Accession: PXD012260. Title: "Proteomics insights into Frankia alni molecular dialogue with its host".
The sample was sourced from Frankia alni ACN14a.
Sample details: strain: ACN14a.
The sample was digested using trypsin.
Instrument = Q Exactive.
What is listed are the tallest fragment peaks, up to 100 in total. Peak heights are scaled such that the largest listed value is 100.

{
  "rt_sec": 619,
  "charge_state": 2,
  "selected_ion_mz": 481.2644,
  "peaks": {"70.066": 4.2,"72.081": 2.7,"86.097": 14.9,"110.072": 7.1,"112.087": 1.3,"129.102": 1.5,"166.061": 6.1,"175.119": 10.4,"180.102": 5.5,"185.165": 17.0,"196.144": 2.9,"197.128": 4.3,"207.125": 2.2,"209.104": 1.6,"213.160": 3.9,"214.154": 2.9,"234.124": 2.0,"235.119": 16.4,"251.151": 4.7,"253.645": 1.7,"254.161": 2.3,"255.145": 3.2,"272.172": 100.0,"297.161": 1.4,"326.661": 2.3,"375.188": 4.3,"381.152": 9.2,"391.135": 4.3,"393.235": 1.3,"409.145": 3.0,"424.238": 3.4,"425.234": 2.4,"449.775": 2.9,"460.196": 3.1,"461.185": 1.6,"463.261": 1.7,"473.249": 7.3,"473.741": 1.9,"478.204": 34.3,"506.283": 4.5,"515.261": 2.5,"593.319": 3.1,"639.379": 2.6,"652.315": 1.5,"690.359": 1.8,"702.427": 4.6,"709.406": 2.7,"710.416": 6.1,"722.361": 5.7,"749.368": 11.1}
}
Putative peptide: IVPHQDPR, probability 99%
Mods: none; Molecular formula: C42H68N14O12; Precursor error: +0.1 ppm; Protein: Cytosolic nonspecific dipeptidase (Glutamate carboxypeptidase-like protein 1) (FRAAL3240, Q0RKS1); Location: 330-337; Organism: Frankia alni; Order not fixed by the main ion series: I1-V2, Q5-D6
Explained peaks: 272.172 (y2), 478.204 (int(PHQD)), 185.165 (a2), 235.119 (int(PH)), 86.097 (imm. L/I), 749.368 (y6), 175.119 (y1), 381.152 (int(HQD)), 110.072 (imm. H), 375.188 (y6++), 197.128 (int(VP)), 70.066 (imm. P), 213.160 (b2), 255.145 (y2-NH3), 72.081 (imm. V), 515.261 (y4), 254.161 (y2-H2O), 326.661 (y5++), 207.125 (int(PH-CO)), 690.359 (b6), 652.315 (y5), 112.087 (imm. R-NH3)